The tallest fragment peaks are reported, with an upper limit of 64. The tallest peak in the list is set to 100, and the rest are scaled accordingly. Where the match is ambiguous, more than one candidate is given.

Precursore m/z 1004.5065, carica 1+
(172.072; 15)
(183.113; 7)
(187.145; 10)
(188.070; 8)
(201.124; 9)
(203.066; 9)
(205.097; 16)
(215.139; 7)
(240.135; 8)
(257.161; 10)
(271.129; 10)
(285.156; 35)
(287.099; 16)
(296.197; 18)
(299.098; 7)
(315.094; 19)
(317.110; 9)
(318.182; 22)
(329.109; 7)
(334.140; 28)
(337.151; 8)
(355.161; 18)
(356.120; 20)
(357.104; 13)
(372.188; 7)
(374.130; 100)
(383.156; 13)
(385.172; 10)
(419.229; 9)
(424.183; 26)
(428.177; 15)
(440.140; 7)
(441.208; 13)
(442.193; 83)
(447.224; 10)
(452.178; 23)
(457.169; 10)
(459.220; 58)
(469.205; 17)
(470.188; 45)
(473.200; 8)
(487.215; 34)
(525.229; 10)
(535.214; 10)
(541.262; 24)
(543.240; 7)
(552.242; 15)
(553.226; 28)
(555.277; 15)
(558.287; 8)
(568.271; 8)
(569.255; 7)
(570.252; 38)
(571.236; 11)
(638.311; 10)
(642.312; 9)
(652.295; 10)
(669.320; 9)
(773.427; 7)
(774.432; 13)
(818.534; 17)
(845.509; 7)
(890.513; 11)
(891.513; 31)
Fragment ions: 205.097 is y1 +W, 318.182 is y2 +L, 419.229 is y3 +T, 203.066 is b2 +SD, 317.110 is b3 +N, 374.130 is b4 +G, 487.215 is b5 +I, 356.120 is b4-H2O, 357.104 is b4-NH3, 469.205 is b5-H2O, 470.188 is b5-NH3, 568.271 is b6-H2O, 569.255 is b6-NH3, 669.320 is b7-H2O, 459.220 is a5, 285.156 is internal NGI, 287.099 is internal DNG
Best match: SDNGIVTLW (prob. 99%)
Modified residues: none
Chemical formula: C45H69N11O15
Theoretical neutral mass: 1003.4975 Da
Bond coverage: 7 of 8
Protein's organism: Homo sapiens

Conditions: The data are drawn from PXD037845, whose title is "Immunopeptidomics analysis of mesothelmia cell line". Derived from Homo sapiens. The peptides under study were measured in the absence of a protease digestion step. Acquired on Orbitrap Fusion.